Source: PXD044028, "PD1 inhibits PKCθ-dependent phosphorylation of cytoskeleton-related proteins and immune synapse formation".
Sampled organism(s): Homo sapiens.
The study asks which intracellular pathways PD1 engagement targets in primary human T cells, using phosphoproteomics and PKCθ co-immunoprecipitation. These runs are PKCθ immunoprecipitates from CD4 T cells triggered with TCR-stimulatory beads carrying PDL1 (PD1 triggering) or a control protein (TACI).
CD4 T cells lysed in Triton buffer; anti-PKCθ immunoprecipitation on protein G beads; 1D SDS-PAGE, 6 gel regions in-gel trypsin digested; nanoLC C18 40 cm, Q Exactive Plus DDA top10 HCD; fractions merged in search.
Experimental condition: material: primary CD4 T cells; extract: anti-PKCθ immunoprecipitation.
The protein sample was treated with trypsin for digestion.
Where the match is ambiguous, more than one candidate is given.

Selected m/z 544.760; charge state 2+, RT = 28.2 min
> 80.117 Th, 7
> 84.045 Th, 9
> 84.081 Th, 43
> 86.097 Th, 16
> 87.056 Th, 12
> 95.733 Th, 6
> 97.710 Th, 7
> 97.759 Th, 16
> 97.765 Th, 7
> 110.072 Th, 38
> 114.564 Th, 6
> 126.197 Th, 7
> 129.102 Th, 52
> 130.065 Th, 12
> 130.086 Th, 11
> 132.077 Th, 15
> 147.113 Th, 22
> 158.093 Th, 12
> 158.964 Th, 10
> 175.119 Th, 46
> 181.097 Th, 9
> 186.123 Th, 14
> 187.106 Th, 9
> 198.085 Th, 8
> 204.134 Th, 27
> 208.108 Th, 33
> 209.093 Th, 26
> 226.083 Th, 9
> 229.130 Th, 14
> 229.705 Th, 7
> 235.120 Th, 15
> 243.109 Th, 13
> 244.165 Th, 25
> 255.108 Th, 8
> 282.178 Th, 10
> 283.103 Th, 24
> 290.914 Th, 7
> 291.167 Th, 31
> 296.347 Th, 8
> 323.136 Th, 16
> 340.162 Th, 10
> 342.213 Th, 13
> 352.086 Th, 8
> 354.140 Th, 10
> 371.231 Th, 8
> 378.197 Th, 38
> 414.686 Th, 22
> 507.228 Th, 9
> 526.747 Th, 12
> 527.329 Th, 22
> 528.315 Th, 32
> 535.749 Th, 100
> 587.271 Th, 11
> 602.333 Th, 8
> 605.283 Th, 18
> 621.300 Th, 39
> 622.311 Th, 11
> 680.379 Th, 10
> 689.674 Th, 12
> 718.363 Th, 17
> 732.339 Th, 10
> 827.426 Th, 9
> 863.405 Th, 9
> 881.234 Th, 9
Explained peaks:
y(1) +K 147.113
y(2) +G 204.134
y(3) +S 291.167
y(4) +S 378.197
y(6) +GW 621.300
y(8) +NQ 863.405
b(3) +QPN 340.162
y(1)-H2O 129.102
y(1)-NH3 130.086
y(2)-H2O 186.123
y(2)-NH3 187.106
y(7)-NH3 732.339
b(2)-H2O 208.108
b(2)-NH3 209.093
b(3)-NH3 323.136
b(5)-H2O 507.228
precursor-H2O(2+) 535.749
imm. Q-NH3 84.045
imm. K-NH3 84.081
imm. N 87.056
Candidate: QPNQGWSSGK, 0.99
Molecular formula: C46H69N15O16
Theoretical neutral mass: 1087.5047 Da
Bond coverage: 7 of 9
Source protein: Trinucleotide repeat-containing gene 6B protein (TNRC6B, Q9UPQ9)
Residues: 737-746
Species: Homo sapiens
Observed mass: 1087.505 Da